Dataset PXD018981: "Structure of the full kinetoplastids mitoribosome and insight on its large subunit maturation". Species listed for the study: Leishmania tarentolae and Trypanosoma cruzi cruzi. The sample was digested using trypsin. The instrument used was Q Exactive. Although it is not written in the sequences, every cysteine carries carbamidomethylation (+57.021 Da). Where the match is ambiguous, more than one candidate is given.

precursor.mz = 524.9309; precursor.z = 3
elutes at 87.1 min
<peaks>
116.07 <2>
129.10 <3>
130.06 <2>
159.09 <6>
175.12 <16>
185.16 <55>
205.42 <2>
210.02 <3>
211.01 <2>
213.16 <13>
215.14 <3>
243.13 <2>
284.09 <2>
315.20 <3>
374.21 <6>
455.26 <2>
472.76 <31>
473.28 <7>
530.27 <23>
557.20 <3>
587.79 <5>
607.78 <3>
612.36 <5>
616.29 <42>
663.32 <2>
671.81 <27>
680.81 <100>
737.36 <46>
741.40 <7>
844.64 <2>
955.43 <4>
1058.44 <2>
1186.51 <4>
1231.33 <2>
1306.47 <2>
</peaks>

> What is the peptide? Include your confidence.
VLEGDDWERVAQR [99%]

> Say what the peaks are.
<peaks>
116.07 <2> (?)
129.10 <3> (?)
130.06 <2> (?)
159.09 <6> (immonium W)
175.12 <16> (y1)
185.16 <55> (a2)
205.42 <2> (?)
210.02 <3> (?)
211.01 <2> (?)
213.16 <13> (b2)
215.14 <3> (int(LE-CO))
243.13 <2> (int(LE))
284.09 <2> (?)
315.20 <3> (y5++)
374.21 <6> (y3)
455.26 <2> (?)
472.76 <31> (y7++)
473.28 <7> (y4)
530.27 <23> (y8++)
557.20 <3> (?)
587.79 <5> (y9++)
607.78 <3> (y10-NH3++)
612.36 <5> (y5-NH3)
616.29 <42> (y10++)
663.32 <2> (?)
671.81 <27> (y11-H2O++)
680.81 <100> (y11++)
737.36 <46> (y12++)
741.40 <7> (y6-NH3)
844.64 <2> (?)
955.43 <4> (?)
1058.44 <2> (?)
1186.51 <4> (?)
1231.33 <2> (?)
1306.47 <2> (?)
</peaks>

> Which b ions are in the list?
b2.

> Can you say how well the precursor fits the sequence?
The calculated m/z is 524.9303, so the error is +1.0 ppm.

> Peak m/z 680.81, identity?
m/z 680.81 = y11++; the last 11 residues (EGDDWERVAQR), charge 2+.